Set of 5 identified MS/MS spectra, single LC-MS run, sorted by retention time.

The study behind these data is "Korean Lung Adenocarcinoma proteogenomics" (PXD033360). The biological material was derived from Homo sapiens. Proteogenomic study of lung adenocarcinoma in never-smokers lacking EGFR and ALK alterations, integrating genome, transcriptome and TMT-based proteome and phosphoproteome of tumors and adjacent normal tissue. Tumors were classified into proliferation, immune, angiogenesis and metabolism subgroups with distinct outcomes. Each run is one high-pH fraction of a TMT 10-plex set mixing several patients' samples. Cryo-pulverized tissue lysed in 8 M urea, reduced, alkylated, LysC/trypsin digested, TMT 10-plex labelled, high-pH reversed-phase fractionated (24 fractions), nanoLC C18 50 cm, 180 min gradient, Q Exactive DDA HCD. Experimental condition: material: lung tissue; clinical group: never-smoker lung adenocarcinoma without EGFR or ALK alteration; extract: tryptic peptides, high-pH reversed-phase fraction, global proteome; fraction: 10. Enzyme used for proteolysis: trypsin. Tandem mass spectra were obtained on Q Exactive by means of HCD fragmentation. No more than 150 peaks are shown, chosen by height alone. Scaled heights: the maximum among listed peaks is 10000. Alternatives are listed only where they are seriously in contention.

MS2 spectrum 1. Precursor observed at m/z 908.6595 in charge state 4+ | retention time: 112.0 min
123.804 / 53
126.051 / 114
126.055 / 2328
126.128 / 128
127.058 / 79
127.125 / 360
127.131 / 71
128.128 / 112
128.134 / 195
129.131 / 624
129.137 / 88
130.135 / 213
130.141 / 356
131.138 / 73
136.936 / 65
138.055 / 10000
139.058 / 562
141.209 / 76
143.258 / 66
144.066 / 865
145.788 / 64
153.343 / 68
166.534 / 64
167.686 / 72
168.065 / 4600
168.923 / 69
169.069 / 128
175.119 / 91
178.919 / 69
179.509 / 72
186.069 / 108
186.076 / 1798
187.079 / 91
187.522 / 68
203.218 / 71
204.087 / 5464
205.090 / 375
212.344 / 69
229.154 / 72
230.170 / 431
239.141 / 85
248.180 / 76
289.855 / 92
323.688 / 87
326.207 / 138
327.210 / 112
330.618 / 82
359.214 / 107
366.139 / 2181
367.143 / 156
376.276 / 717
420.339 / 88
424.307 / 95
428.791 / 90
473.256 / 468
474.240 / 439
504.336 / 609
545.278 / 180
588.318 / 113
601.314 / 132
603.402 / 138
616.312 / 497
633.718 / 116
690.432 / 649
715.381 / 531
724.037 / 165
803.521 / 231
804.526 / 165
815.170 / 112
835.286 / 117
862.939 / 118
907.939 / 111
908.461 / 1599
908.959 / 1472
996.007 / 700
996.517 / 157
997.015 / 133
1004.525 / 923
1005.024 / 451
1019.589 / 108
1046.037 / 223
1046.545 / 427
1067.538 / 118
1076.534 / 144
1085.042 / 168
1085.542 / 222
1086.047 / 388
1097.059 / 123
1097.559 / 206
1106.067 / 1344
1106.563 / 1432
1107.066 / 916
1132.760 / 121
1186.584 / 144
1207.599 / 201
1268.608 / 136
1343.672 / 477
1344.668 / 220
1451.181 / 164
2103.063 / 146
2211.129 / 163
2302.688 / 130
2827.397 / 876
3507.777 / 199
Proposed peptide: [TMT6plex]-EDAAVN[Glycan:HexNAc4Hex5]C[Carbamidomethyl]TDISVQK[TMT6plex] selected as M+1, highly likely
Calculated mass: 3629.6165 Da | Bonds covered: 11 of 13 | Taxon: Homo sapiens | Order taken from the database: N6-C7, T8-D9
Ions assigned: HexNAc fragment oxonium = 138.06; HexNAc oxonium = 204.09; HexNAc-2H2O oxonium = 168.07; HexHexNAc oxonium = 366.14; HexNAc-H2O oxonium = 186.08; Y1^2+ isotope = 1106.56; Y1^2+ = 1106.07; Y0^2+ = 1004.53; Y1^2+ 2nd isotope = 1107.07; HexNAc fragment oxonium = 144.07; y1 = 376.28; y4 = 690.43; tag reporter = 129.13; y2 = 504.34; HexNAc fragment oxonium isotope = 139.06; b5 = 715.38; b4 = 616.31; Y0^2+ isotope = 1005.02; b2 = 474.24; tag ion = 230.17; HexNAc oxonium isotope = 205.09; tag reporter = 127.13; tag reporter = 130.14; y5 = 803.52; tag reporter = 130.14; Y2^2+ = 1207.60; tag reporter = 128.13; b3 = 545.28; y5 isotope = 804.53; Y1 = 2211.13; HexHexNAc oxonium isotope = 367.14; y3 = 603.40; tag reporter = 126.13; HexNAc-2H2O oxonium isotope = 169.07; a4 = 588.32; tag reporter = 128.13; y7 = 1019.59; b1 = 359.21; HexNAc-H2O oxonium isotope = 187.08; tag reporter = 129.14; tag reporter = 131.14; tag reporter = 127.13

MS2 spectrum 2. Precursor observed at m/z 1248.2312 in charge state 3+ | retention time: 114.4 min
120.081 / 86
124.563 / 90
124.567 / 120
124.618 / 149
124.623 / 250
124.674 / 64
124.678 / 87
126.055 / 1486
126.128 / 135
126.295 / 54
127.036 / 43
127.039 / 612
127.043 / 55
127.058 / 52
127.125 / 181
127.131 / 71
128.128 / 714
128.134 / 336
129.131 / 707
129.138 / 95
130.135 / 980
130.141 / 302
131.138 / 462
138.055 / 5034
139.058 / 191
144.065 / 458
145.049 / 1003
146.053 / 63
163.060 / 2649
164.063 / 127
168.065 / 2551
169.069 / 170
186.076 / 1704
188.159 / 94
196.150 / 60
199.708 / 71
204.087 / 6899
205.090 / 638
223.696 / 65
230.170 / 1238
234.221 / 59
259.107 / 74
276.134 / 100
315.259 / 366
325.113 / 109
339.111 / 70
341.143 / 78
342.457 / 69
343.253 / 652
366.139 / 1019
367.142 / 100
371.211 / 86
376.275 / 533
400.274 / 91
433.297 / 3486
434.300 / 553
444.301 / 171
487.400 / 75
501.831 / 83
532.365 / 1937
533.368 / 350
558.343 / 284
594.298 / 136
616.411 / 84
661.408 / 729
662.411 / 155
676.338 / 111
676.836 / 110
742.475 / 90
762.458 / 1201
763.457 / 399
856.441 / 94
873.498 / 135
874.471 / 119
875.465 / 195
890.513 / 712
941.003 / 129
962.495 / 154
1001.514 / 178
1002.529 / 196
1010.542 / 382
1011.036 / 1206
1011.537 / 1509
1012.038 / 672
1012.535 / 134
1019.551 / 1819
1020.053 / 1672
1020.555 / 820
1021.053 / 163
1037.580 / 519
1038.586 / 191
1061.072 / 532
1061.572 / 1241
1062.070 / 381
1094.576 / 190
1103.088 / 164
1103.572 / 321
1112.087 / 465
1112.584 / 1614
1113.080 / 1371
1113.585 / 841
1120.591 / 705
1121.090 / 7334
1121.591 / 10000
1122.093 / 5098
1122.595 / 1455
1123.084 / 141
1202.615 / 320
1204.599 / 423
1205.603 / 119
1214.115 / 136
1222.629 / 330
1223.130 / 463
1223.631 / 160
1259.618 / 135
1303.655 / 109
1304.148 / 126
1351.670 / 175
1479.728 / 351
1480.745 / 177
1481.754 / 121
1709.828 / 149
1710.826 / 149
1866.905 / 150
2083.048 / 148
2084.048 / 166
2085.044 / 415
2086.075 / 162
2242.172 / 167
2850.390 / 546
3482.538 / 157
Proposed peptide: [TMT6plex]-LTN[Glycan:HexNAc2Hex8]NSNQFQTEVGK[TMT6plex] selected as M+2, highly likely
Calculated mass: 3739.6710 Da | Bonds covered: 10 of 13 | Taxon: Homo sapiens | Order taken from the database: N4-Q7
Ions assigned: Y1^2+ isotope = 1121.59; Y1^2+ = 1121.09; HexNAc oxonium = 204.09; Y1^2+ 2nd isotope = 1122.09; HexNAc fragment oxonium = 138.06; y2 = 433.30; HexNAc-2H2O oxonium = 168.07; y3 = 532.37; Y0^2+ = 1019.55; HexNAc-H2O oxonium = 186.08; Y0^2+ isotope = 1020.05; Y1^2+ 3rd isotope = 1122.60; tag ion = 230.17; y5 = 762.46; HexHexNAc oxonium = 366.14; tag reporter = 130.14; Y0^2+ 2nd isotope = 1020.56; y4 = 661.41; tag reporter = 128.13; y6 = 890.51; tag reporter = 129.13; b1 = 343.25; HexNAc oxonium isotope = 205.09; y2 isotope = 434.30; y1 = 376.28; y7 = 1037.58; Y2^2+ isotope = 1223.13; tag reporter = 131.14; HexNAc fragment oxonium = 144.07; y5 isotope = 763.46; a1 = 315.26; y3 isotope = 533.37; tag reporter = 128.13; Y2^2+ = 1222.63; tag reporter = 130.14; b3 = 558.34; HexNAc fragment oxonium isotope = 139.06; y7 isotope = 1038.59; tag reporter = 127.13; b7 = 1001.51; b2 = 444.30; HexNAc-2H2O oxonium isotope = 169.07; Y0^2+ 3rd isotope = 1021.05; Y2^2+ 2nd isotope = 1223.63; y4 isotope = 662.41; tag reporter = 126.13; b9-17 = 1259.62; Y3^2+ isotope = 1304.15; Y3^2+ = 1303.66; HexHexNAc oxonium isotope = 367.14; int. QF = 276.13; tag reporter = 129.14; b6-17 = 856.44; Imm-F = 120.08; tag reporter = 127.13

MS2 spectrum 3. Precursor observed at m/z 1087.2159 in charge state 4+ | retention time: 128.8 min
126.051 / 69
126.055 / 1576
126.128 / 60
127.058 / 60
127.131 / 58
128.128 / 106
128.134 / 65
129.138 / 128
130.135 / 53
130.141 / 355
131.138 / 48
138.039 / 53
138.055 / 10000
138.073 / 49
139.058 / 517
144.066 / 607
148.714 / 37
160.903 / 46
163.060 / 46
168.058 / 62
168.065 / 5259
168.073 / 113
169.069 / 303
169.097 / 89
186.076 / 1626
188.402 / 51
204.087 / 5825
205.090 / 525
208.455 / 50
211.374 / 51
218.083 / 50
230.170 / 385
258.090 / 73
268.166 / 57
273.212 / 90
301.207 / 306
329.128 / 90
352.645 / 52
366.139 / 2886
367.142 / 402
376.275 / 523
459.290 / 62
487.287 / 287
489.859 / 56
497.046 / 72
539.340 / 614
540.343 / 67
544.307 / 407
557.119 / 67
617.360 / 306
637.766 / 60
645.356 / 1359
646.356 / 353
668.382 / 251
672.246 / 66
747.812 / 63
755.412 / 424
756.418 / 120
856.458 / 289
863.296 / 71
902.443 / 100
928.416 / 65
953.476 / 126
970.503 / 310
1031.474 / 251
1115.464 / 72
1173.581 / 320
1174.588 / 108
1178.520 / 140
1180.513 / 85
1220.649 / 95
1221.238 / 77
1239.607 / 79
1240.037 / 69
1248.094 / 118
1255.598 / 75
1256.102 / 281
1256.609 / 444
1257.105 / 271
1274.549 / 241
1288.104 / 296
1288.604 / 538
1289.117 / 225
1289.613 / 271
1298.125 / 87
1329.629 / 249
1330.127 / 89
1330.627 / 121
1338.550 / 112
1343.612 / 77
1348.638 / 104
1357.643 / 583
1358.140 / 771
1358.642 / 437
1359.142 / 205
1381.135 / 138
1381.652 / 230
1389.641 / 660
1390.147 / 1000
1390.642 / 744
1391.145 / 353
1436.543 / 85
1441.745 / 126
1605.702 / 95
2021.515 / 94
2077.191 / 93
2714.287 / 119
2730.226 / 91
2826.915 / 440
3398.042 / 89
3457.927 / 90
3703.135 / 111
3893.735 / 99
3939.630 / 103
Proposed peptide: [TMT6plex]-AWGTPC[Carbamidomethyl]EM[Oxidation]C[Carbamidomethyl]PAVNTSEYK[TMT6plex], glycosylated (about 1769 Da of glycan, composition uncertain), taking the precursor as the M+2 isotope peak, highly likely
Ions assigned: HexNAc fragment oxonium = 138.06; HexNAc oxonium = 204.09; HexNAc-2H2O oxonium = 168.07; HexHexNAc oxonium = 366.14; HexNAc-H2O oxonium = 186.08; b4 = 645.36; Y1^2+ isotope = 1390.15; Y1^2+ 2nd isotope = 1390.64; Y1^2+ = 1389.64; y2 = 539.34; HexNAc fragment oxonium = 144.07; Y0^2+ isotope = 1288.60; HexNAc oxonium isotope = 205.09; y1 = 376.28; HexNAc fragment oxonium isotope = 139.06; y4 = 755.41; b3 = 544.31; HexHexNAc oxonium isotope = 367.14; tag ion = 230.17; tag reporter = 130.14; b4 isotope = 646.36; Y1^2+ 3rd isotope = 1391.15; y6 = 970.50; b1 = 301.21; a4 = 617.36; HexNAc-2H2O oxonium isotope = 169.07; Y0^2+ = 1288.10; y5 = 856.46; b2 = 487.29; Y0^2+ 3rd isotope = 1289.61; b7 = 1031.47; y3 = 668.38; b9-64 = 1274.55; Y0^2+ 2nd isotope = 1289.12; b8 = 1178.52; tag reporter = 129.14; y6-17 = 953.48; y4 isotope = 756.42; b9 = 1338.55; tag reporter = 128.13; b6 = 902.44; int. C[Carbamidomethyl]PA = 329.13; int. PA = 169.10; int. PC[Carbamidomethyl] = 258.09; y2 isotope = 540.34; tag reporter = 128.13; tag reporter = 126.13; tag reporter = 127.13; int. PAV = 268.17; tag reporter = 130.14; tag reporter = 131.14

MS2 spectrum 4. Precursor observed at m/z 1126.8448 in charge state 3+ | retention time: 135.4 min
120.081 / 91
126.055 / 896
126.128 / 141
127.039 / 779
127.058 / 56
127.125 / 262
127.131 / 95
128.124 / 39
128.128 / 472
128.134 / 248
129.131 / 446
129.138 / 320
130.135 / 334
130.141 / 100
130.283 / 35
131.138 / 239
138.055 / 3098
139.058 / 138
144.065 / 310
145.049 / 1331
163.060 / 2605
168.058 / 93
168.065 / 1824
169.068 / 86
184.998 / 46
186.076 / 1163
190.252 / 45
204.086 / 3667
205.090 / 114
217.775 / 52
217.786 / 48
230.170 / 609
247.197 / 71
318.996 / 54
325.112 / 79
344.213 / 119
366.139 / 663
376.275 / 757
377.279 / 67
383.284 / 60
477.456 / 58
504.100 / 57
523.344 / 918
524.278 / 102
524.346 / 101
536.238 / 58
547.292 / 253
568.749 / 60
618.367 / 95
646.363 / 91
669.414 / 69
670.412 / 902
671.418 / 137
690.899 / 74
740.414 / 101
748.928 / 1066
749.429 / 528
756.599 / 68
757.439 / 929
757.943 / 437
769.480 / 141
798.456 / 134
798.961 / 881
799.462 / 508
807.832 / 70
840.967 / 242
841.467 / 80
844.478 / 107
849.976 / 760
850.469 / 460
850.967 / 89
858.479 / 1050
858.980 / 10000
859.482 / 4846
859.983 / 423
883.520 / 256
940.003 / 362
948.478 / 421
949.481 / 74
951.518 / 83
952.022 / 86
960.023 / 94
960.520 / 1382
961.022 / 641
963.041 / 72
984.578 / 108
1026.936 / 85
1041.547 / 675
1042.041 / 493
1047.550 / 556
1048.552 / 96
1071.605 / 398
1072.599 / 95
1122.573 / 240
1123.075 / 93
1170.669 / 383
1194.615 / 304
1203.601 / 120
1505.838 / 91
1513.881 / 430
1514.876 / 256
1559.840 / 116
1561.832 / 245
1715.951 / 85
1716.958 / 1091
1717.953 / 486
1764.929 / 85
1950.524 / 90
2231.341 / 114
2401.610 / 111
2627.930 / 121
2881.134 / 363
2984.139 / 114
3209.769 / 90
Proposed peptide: [TMT6plex]-N[Glycan:HexNAc2Hex9]VSTNVFFK[TMT6plex], highly likely
Calculated mass: 3377.5048 Da | Mass error: +2.3 ppm | Bonds covered: 8 of 8 | Taxon: Homo sapiens | Order taken from the database: none
Ions assigned: Y1^2+ = 858.98; Y1^2+ isotope = 859.48; HexNAc oxonium = 204.09; HexNAc fragment oxonium = 138.06; HexNAc-2H2O oxonium = 168.07; Y2^2+ = 960.52; HexNAc-H2O oxonium = 186.08; Y1 = 1716.96; Y0^2+ = 757.44; y2 = 523.34; y3 = 670.41; y1 = 376.28; Y3^2+ = 1041.55; HexHexNAc oxonium = 366.14; Y2^2+ isotope = 961.02; tag ion = 230.17; Y3^2+ isotope = 1042.04; Y1 isotope = 1717.95; tag reporter = 128.13; tag reporter = 129.13; Y0^2+ isotope = 757.94; Y0 = 1513.88; Y1^2+ 2nd isotope = 859.98; y7 = 1071.61; y8 = 1170.67; tag reporter = 130.14; tag reporter = 129.14; HexNAc fragment oxonium = 144.07; tag reporter = 127.13; Y0 isotope = 1514.88; y5 = 883.52; tag reporter = 128.13; Y4^2+ = 1122.57; tag reporter = 131.14; tag reporter = 126.13; y4 = 769.48; HexNAc fragment oxonium isotope = 139.06; y3 isotope = 671.42; Y5^2+ = 1203.60; b1 = 344.21; HexNAc oxonium isotope = 205.09; y6 = 984.58; b6 = 844.48; y2 isotope = 524.35; tag reporter = 130.14; tag reporter = 127.13; y7 isotope = 1072.60; Y4^2+ isotope = 1123.08; HexNAc-2H2O oxonium isotope = 169.07; y1 isotope = 377.28; tag reporter = 128.12

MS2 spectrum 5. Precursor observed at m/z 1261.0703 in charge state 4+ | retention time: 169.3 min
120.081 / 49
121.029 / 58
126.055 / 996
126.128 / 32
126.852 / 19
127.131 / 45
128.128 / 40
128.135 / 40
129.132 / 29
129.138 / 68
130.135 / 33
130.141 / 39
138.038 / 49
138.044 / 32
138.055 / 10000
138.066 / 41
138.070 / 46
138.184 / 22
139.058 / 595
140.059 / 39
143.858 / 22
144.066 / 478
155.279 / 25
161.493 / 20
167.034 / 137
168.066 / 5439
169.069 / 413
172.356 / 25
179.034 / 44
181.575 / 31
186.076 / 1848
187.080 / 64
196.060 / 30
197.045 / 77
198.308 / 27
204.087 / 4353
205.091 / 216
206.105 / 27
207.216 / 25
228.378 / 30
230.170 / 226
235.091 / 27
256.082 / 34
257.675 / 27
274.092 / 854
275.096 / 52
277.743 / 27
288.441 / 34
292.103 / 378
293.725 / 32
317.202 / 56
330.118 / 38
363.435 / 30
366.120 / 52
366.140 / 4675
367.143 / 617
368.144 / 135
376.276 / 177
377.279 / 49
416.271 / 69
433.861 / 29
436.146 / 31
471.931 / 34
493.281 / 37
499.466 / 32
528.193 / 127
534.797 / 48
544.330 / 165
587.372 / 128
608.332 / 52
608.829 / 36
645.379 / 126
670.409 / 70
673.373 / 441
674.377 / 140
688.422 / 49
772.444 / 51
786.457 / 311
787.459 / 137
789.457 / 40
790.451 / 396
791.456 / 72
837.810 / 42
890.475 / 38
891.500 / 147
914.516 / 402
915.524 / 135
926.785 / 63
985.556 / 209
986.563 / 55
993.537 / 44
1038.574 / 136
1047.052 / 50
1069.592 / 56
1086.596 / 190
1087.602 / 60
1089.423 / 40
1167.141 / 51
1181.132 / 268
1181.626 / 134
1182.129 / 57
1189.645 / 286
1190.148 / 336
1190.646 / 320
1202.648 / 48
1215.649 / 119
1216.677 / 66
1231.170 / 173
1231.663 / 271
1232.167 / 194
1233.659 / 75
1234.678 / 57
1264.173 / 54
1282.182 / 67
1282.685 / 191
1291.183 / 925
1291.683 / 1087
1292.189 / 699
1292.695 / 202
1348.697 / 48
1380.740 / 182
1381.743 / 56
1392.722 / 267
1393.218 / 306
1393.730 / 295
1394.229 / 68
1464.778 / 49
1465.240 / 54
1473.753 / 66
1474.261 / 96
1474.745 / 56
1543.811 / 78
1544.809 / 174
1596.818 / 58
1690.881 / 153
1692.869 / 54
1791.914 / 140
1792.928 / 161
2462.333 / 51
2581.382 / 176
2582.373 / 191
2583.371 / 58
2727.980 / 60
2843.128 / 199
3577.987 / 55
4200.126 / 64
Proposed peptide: [TMT6plex]-SVQEIQATFFYFTPNK[TMT6plex], glycosylated (about 2661 Da of glycan, composition uncertain), taking the precursor as the M+2 isotope peak, highly likely
Ions assigned: HexNAc fragment oxonium = 138.06; HexNAc-2H2O oxonium = 168.07; HexHexNAc oxonium = 366.14; HexNAc oxonium = 204.09; HexNAc-H2O oxonium = 186.08; Y1^2+ isotope = 1291.68; Y1^2+ = 1291.18; Y1^2+ 2nd isotope = 1292.19; HexHexNAc oxonium isotope = 367.14; HexNAc fragment oxonium = 144.07; b4 = 673.37; HexNAc-2H2O oxonium isotope = 169.07; b6 = 914.52; Y0^2+ isotope = 1190.15; Y0^2+ 2nd isotope = 1190.65; b5 = 786.46; Y2^2+ isotope = 1393.22; Y2^2+ 2nd isotope = 1393.73; Y0^2+ = 1189.65; Y2^2+ = 1392.72; tag ion = 230.17; HexNAc oxonium isotope = 205.09; b7 = 985.56; Y1^2+ 3rd isotope = 1292.70; Y1 isotope = 2582.37; b8 = 1086.60; b10 = 1380.74; y1 = 376.28; Y1 = 2581.38; b3 = 544.33; b13 isotope = 1792.93; b12 = 1690.88; b13 = 1791.91; b4 isotope = 674.38; b5 isotope = 787.46; b6 isotope = 915.52; HexHexNAc oxonium 2nd isotope = 368.14; y3 = 587.37; Hex2HexNAc oxonium = 528.19; a4 = 645.38; b9-18 = 1215.65; y4-18 = 670.41; Y2^2+ 3rd isotope = 1394.23; tag reporter = 129.14; HexNAc-H2O oxonium isotope = 187.08; b8 isotope = 1087.60; Y1 2nd isotope = 2583.37; b10 isotope = 1381.74; b7 isotope = 986.56; y1 isotope = 377.28; tag reporter = 127.13; tag reporter = 128.14; tag reporter = 128.13; tag reporter = 130.14; tag reporter = 130.14; tag reporter = 126.13; tag reporter = 129.13